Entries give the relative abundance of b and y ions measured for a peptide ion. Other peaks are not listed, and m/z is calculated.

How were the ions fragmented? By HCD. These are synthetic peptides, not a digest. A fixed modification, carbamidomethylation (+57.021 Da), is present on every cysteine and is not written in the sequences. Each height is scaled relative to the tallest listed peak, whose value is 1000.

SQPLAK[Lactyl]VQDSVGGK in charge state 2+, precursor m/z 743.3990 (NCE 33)
426.2347 = 1000 b(4),
147.1128 = 972 y(1),
313.1506 = 627 b(3),
497.2718 = 399 b(5),
697.3879 = 157 b(6),
216.0979 = 124 b(2),
796.4564 = 84 b(7),
989.5262 = 78 y(9)

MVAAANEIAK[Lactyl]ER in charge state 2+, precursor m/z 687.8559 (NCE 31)
688.3988 = 1000 y(5),
1144.5957 = 116 y(10),
231.1162 = 110 b(2),
575.3148 = 90 y(4),
1002.5214 = 83 y(8),
175.1190 = 67 y(1),
931.4843 = 61 y(7),
1073.5586 = 60 y(9),
302.1533 = 60 b(3),
373.1904 = 39 b(4),
817.4414 = 30 y(6),
504.2776 = 23 y(3),
304.1616 = 21 y(2),
622.3357 = 14 y(11)²⁺,
1243.6641 = 9 y(11),
572.8015 = 4 y(10)²⁺,
466.2458 = 4 y(7)²⁺,
871.4342 = 1 b(9)

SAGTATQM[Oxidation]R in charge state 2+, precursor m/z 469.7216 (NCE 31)
159.0764 = 1000 b(2),
551.2606 = 859 y(4),
622.2977 = 728 y(5),
780.3669 = 668 y(7),
216.0979 = 374 b(3),
175.1190 = 356 y(1),
450.2129 = 350 y(3),
311.6525 = 89 y(5)²⁺,
322.1544 = 77 y(2),
723.3454 = 74 y(6),
390.6871 = 70 y(7)²⁺,
617.2889 = 39 b(7),
764.3243 = 24 b(8),
426.2056 = 17 y(8)²⁺

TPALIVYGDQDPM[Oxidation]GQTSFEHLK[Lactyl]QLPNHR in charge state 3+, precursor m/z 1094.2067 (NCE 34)
383.2289 = 1000 b(4),
523.2736 = 912 y(4),
270.1448 = 911 b(3),
1054.5208 = 653 y(17)²⁺,
496.3130 = 511 b(5),
964.5323 = 391 y(7),
175.1190 = 328 y(1),
764.4162 = 316 y(6),
1214.6753 = 294 y(9),
199.1077 = 268 b(2),
595.3813 = 267 b(6),
636.3576 = 266 y(5),
1077.6163 = 179 y(8),
1343.7179 = 133 y(10),
1678.8660 = 115 y(13),
312.1779 = 112 y(2),
1577.8184 = 86 y(12),
932.4766 = 86 y(15)²⁺,
1490.7863 = 80 y(11),
1449.6956 = 79 y(24)²⁺,
1393.1536 = 77 y(23)²⁺,
758.4447 = 69 b(7),
426.2208 = 45 y(3)

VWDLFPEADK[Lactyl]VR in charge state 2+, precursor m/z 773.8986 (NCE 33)
886.4629 = 1000 y(7),
401.1819 = 400 b(3),
1033.5312 = 301 y(8),
1261.6423 = 223 y(10),
286.1550 = 116 b(2),
1146.6154 = 108 y(9),
474.3035 = 101 y(3),
660.3675 = 84 y(5),
175.1190 = 71 y(1),
789.4101 = 37 y(6),
443.7351 = 35 y(7)²⁺,
514.2660 = 34 b(4),
589.3304 = 21 y(4),
661.3344 = 11 b(5),
1447.7216 = 9 y(11),
274.1874 = 7 y(2),
517.2693 = 5 y(8)²⁺

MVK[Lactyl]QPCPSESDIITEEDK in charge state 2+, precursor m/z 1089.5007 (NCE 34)
431.2323 = 1000 b(3),
1362.6271 = 851 y(12),
621.2726 = 371 y(5),
734.3567 = 263 y(6),
1049.4998 = 249 y(9),
847.4407 = 235 y(7),
1619.7104 = 172 y(14),
1916.8616 = 135 b(16),
147.1128 = 118 y(1),
231.1162 = 108 b(2),
559.2908 = 106 b(4),
1265.5743 = 86 y(11),
1178.5424 = 81 y(10),
262.1397 = 81 y(2),
962.4677 = 80 y(8),
391.1823 = 76 y(3),
520.2249 = 70 y(4),
681.8172 = 56 y(12)²⁺

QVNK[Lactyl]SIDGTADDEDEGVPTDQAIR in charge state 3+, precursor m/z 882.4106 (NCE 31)
800.4261 = 1000 y(7),
400.7167 = 223 y(7)²⁺,
487.2987 = 115 y(4),
175.1190 = 113 y(1),
956.5160 = 89 y(9),
1085.5586 = 82 y(10),
703.3734 = 78 y(6),
742.4094 = 54 b(6),
723.3232 = 43 b(13)²⁺,
542.2933 = 41 b(4),
342.1772 = 38 b(3),
315.1663 = 37 b(5)²⁺,
857.4363 = 31 b(7),
602.3256 = 30 y(5),
288.2030 = 28 y(2),
899.4945 = 26 y(8),
228.1343 = 23 b(2),
1015.5055 = 21 b(9),
450.2509 = 20 y(8)²⁺,
866.3870 = 20 y(16)²⁺,
1200.5854 = 16 y(11),
914.4578 = 16 b(8),
1201.5696 = 13 b(11),
629.3253 = 13 b(5),
1445.6390 = 11 b(13),
359.2401 = 10 y(3),
873.8687 = 10 b(16)²⁺,
601.2884 = 8 b(11)²⁺,
1560.6660 = 8 b(14),
1559.6820 = 7 y(14),
1444.6550 = 6 y(13),
658.8019 = 6 b(12)²⁺,
1316.5964 = 5 b(12),
1179.5144 = 4 b(22)²⁺,
923.4029 = 3 b(17)²⁺,
665.3177 = 2 y(12)²⁺,
1788.7882 = 1 y(17)

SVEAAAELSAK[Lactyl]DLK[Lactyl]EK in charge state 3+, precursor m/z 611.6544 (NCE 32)
187.1077 = 1000 b(2),
759.4065 = 870 y(13)²⁺,
704.3825 = 868 y(5),
1062.5677 = 742 y(8),
904.4986 = 709 y(6),
147.1128 = 536 y(1),
975.5357 = 429 y(7),
589.3555 = 378 y(4),
476.2715 = 367 y(3),
316.1503 = 330 b(3),
658.3043 = 272 b(7),
276.1554 = 238 y(2),
387.1874 = 231 b(4),
1175.6519 = 183 y(9),
452.7529 = 155 y(6)²⁺,
529.2617 = 146 b(6),
488.2715 = 141 y(7)²⁺,
873.4620 = 123 y(15)²⁺,
1304.6943 = 99 y(10),
688.3694 = 75 y(11)²⁺,
771.3883 = 61 b(8),
352.6949 = 24 y(5)²⁺,
295.1814 = 18 y(4)²⁺,
779.4039 = 10 b(14)²⁺

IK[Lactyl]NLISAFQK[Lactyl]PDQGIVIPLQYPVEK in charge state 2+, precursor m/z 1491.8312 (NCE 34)
973.5353 = 1000 y(8),
472.2766 = 665 y(4),
428.2504 = 433 b(3),
541.3344 = 318 b(4),
314.2074 = 266 b(2),
635.3399 = 246 y(5),
1086.6194 = 153 y(9),
1695.9316 = 132 y(15),
1087.6146 = 101 b(9),
763.3985 = 79 y(6),
276.1554 = 79 y(2)

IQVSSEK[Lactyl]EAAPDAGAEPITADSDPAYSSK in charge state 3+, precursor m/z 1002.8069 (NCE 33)
652.3301 = 1000 y(6),
1351.6376 = 643 y(13),
1141.5007 = 529 y(11),
341.2183 = 298 b(3),
1040.4531 = 250 y(10),
969.4160 = 245 y(9),
1115.5579 = 216 b(10),
321.1768 = 211 y(3),
242.1499 = 201 b(2),
854.3890 = 201 y(8),
676.3224 = 154 y(13)²⁺,
1044.5208 = 151 b(9),
484.2402 = 121 y(4),
384.1821 = 103 y(7)²⁺,
767.3570 = 76 y(7),
234.1448 = 71 y(2),
147.1128 = 71 y(1),
1254.5848 = 58 y(12),
1480.6802 = 58 y(14),
946.4315 = 52 y(19)²⁺,
776.3623 = 45 y(15)²⁺,
844.4411 = 36 b(7),
1608.7388 = 35 y(16),
728.3517 = 34 b(14)²⁺,
522.7640 = 28 b(9)²⁺

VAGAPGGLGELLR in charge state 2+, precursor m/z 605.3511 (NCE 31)
228.1343 = 1000 b(3),
171.1128 = 867 b(2),
175.1190 = 792 y(1),
911.5309 = 698 y(9),
456.2691 = 458 y(9)²⁺,
1039.5895 = 174 y(11),
299.1714 = 154 b(4),
814.4781 = 121 y(8),
757.4567 = 82 y(7),
288.2030 = 69 y(2),
1110.6266 = 63 y(12),
401.2871 = 55 y(3),
491.7876 = 30 y(10)²⁺,
530.3297 = 10 y(4),
982.5680 = 6 y(10)

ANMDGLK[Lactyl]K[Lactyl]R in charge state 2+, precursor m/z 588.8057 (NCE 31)
860.4836 = 1000 y(6),
186.0873 = 979 b(2),
745.4567 = 644 y(5),
175.1190 = 476 y(1),
575.3511 = 432 y(3),
991.5241 = 371 y(7),
375.2350 = 235 y(2),
688.4352 = 173 y(4),
496.2657 = 54 y(7)²⁺,
317.1278 = 38 b(3),
1002.4924 = 37 b(8),
432.1548 = 36 b(4),
373.2320 = 32 y(5)²⁺,
489.1762 = 16 b(5),
430.7455 = 15 y(6)²⁺,
344.7213 = 12 y(4)²⁺,
1105.5670 = 9 y(8),
553.2872 = 5 y(8)²⁺